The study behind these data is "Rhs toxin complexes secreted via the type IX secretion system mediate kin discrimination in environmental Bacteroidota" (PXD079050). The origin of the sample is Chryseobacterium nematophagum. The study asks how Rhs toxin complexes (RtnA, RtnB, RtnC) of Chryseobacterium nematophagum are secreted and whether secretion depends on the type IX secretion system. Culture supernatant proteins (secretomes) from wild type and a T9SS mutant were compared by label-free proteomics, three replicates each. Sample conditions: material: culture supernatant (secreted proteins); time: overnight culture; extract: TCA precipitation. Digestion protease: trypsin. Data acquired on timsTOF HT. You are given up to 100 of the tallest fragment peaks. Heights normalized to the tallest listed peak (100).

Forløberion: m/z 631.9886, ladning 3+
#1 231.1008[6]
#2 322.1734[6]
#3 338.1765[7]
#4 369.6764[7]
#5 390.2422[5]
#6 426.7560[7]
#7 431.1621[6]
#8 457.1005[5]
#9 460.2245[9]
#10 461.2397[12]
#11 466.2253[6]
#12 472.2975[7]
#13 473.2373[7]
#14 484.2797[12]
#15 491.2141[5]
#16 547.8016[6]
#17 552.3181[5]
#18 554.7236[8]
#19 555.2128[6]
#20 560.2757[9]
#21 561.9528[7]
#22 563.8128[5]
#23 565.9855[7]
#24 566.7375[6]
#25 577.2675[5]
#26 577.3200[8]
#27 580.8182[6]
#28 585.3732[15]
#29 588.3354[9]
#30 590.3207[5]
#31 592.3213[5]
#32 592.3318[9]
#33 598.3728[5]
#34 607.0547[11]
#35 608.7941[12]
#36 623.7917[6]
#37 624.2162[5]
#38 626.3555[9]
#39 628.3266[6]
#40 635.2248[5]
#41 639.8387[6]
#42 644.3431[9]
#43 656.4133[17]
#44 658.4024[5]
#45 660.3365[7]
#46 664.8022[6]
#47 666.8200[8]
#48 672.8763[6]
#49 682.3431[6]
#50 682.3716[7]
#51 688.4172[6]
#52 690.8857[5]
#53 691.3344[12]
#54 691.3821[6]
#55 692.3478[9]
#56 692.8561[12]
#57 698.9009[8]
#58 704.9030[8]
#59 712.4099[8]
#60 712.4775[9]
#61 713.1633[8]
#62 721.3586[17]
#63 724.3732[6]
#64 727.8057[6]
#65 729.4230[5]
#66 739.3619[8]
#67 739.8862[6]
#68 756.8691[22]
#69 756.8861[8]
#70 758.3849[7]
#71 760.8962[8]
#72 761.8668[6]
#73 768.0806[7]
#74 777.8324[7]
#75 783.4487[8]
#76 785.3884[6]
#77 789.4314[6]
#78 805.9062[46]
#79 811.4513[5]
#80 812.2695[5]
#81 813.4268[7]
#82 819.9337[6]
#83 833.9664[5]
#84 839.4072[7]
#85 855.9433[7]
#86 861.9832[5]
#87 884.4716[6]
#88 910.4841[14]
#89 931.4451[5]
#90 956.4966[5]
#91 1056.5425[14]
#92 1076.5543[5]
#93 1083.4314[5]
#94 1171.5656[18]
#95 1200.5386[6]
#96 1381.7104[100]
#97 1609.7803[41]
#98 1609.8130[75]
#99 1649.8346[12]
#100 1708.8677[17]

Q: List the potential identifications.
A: GQVPMPIDFSVMTTDKK
Certainty: 0.99

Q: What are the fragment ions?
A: 390.24 = y3, 473.24 = int(PIDF), 560.28 = int(PIDFS), 592.33 = y5, 682.34 = y12-H2O 2+, 756.87 = y13 2+, 1056.54 = y9, 1171.57 = b11, 1381.71 = y12, 1609.78 = y14, 1708.87 = y15

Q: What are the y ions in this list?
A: y3, y5, y9, y12, y13, y14 and y15.

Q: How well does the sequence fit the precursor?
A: Calc. m/z 631.9865, error +3.4 ppm.